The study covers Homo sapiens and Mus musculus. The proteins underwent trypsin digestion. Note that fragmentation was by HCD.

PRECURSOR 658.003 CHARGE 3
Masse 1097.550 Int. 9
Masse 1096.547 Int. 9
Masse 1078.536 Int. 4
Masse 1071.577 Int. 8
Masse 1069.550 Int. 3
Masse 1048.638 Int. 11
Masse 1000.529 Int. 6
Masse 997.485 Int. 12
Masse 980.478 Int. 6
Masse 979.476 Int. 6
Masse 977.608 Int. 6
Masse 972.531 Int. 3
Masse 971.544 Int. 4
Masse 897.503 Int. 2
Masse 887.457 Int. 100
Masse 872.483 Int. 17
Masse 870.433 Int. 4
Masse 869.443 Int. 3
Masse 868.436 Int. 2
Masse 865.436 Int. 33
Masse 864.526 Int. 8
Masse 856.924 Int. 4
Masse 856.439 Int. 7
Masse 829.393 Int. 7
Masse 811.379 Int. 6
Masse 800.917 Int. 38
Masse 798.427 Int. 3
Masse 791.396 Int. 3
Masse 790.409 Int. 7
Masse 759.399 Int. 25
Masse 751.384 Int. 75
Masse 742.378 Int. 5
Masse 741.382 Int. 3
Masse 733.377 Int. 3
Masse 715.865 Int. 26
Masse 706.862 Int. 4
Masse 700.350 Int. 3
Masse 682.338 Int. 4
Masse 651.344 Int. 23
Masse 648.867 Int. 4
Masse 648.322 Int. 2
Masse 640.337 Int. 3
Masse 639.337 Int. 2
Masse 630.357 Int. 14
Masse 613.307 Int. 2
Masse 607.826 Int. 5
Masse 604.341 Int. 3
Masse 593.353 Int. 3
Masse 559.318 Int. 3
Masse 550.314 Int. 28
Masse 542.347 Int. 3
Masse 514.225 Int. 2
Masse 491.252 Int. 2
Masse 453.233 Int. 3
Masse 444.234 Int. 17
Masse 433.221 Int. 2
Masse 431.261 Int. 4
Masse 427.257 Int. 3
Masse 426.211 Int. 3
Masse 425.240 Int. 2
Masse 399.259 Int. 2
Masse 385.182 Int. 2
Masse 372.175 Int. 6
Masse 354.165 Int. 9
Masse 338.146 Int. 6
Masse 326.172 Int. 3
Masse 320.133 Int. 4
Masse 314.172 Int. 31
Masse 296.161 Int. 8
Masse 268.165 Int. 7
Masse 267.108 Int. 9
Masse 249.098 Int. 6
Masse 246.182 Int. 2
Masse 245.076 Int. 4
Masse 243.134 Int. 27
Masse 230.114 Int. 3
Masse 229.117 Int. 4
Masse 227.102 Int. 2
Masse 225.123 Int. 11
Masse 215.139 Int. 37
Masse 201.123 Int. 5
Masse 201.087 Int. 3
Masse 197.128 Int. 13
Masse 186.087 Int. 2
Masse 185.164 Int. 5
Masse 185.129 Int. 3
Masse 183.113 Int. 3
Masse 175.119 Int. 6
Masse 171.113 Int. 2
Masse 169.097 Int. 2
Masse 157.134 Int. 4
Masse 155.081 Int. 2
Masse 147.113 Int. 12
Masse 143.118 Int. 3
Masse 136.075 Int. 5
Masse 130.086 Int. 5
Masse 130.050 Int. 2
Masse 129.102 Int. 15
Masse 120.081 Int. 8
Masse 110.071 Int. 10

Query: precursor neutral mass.
Mass (neutral) 1970.987 Da, computed as (m/z − 1.00728) × 3.

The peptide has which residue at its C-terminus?
R = arginine.

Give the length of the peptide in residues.
Peptide length = 17 residues.

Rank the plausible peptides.
ELEVAESDGQVELERLR
Confidence in the match: near certain, 99%
Competing matches: none in contention

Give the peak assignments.
175.119 (y1 +R), 550.314 (y9^2), 607.826 (y10^2 +D), 651.344 (y11^2 +S), 715.865 (y12^2 +E), 751.384 (y13^2 +A), 800.917 (y14^2 +V), 865.436 (y15^2 +E), 243.134 (b2 +EL), 372.175 (b3 +E), 706.862 (y12-H2O^2), 742.378 (y13-H2O^2), 856.439 (y15-H2O^2), 856.924 (y15-NH3^2), 225.123 (b2-H2O), 354.165 (b3-H2O), 453.233 (b4-H2O), 215.139 (a2)
Probable co-eluting peptide: EDLDKVEPAVIEAQNAVK, charge 3, m/z 656.68; its peaks: 147.113 (y1), 245.076 (b2), 246.182 (y2), 431.261 (y4), 559.318 (y5), 630.357 (y6), 700.350 (b6), 759.399 (y7), 829.393 (b7), 872.483 (y8), 971.544 (y9), 997.485 (b9), 1096.547 (b10)